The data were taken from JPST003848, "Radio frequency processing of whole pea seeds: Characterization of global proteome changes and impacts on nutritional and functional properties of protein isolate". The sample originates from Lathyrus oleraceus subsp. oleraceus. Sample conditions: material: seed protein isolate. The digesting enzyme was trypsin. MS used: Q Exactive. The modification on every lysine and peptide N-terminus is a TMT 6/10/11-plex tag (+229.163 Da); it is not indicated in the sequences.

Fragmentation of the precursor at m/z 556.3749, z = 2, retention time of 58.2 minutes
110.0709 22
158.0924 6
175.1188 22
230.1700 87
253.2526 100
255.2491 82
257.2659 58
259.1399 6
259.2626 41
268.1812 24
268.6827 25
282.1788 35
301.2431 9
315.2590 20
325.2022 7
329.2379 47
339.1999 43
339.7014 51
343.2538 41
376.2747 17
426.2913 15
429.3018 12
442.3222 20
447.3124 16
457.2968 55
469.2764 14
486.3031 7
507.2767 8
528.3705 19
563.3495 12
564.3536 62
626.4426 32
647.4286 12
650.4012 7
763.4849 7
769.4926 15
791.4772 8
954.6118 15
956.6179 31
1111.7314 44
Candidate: IVLAPLTR
Confidence: 0.98
PTMs: only the fixed ones | Calculated monoisotopic mass: 1110.7328 Da | Matched intensity: 27% | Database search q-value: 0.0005 | Observed mass: 1110.735 Da
Fragment assignments:
230.17  intact tag
1111.73  precursor
343.25  b1
626.44  b4
175.12  y1
315.26  a1
442.32  b2
769.49  y7
469.28  y4-NH3
486.30  y4
158.09  y1-NH3
259.14  y2-NH3